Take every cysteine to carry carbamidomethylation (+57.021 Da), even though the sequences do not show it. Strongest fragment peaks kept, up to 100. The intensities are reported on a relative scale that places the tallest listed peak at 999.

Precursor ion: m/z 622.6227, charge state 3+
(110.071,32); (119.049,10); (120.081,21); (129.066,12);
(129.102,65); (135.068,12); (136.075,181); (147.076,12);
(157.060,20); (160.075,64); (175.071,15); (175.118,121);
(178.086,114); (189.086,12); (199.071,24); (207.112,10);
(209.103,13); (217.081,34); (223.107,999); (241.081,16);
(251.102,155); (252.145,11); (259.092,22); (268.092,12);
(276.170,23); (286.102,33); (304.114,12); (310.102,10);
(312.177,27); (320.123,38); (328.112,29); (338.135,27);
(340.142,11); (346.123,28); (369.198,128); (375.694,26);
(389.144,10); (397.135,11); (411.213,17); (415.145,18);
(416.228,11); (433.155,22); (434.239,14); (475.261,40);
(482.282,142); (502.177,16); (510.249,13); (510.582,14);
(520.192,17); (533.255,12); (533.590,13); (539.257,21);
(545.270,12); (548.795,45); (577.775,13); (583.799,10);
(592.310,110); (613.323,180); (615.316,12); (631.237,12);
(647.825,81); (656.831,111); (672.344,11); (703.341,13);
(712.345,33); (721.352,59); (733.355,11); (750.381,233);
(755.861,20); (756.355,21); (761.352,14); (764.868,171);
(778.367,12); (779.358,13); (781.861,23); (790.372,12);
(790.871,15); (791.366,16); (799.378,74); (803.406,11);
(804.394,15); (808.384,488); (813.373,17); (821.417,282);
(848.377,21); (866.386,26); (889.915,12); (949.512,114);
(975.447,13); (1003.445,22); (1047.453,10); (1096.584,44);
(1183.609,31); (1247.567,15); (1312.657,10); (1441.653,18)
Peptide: SYSSEESFKAHMLGHR 99%
Modified residues: none
Chemical formula: C80H120N24O26S
Calculated monoisotopic mass: 1864.8526 Da
Precursor error: -3.4 ppm
Explained intensity: 86%
Backbone bonds with an ion: 15 of 15
Protein: Zinc finger protein 408 (ZNF408, Q9H9D4)
Position in protein: 389-404
Observed mass: 1864.846 Da
Residues the ladder does not order: none
Annotation: 175.12 = y1 +R, 312.18 = y2 +H, 369.20 = y3 +G, 482.28 = y4 +L, 613.32 = y5 +M, 750.38 = y6 +H, 375.69 = y6++, 821.42 = y7 +A, 411.21 = y7++, 949.51 = y8 +K, 475.26 = y8++, 1096.58 = y9 +F, 548.80 = y9++, 1183.61 = y10 +S, 592.31 = y10++, 1312.66 = y11 +E, 656.83 = y11++, 721.35 = y12++ +E, 764.87 = y13++ +S, 510.25 = y13+++, 808.38 = y14++ +S, 539.26 = y14+++, 889.92 = y15++ +Y, 251.10 = b2 +SY, 338.14 = b3 +S, 733.36 = y6-NH3, 804.39 = y7-NH3, 583.80 = y10-NH3++, 647.83 = y11-H2O++, 712.35 = y12-H2O++, 755.86 = y13-H2O++, 756.36 = y13-NH3++, 799.38 = y14-H2O++, 320.12 = b3-H2O, 223.11 = a2, 147.08 = internal SS-CO, 157.06 = internal SS-H2O, 175.07 = internal SS, 189.09 = internal SE-CO, 199.07 = internal SE-H2O, 209.10 = internal AH, 217.08 = internal SE, 241.08 = internal EE-H2O, 259.09 = internal EE, 276.17 = internal FK, 286.10 = internal SSE-H2O, 304.11 = internal SSE, 328.11 = internal SEE-H2O, 340.14 = internal AHM, 346.12 = internal SEE, 433.16 = internal SSEE, 434.24 = internal SFKA, 110.07 = Imm-H, 120.08 = Imm-F, 136.08 = Imm-Y, 510.58 = y13+++ isotope

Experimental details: Species sampled: Homo sapiens. The proteins were cleaved with trypsin. Note that fragmentation was by HCD.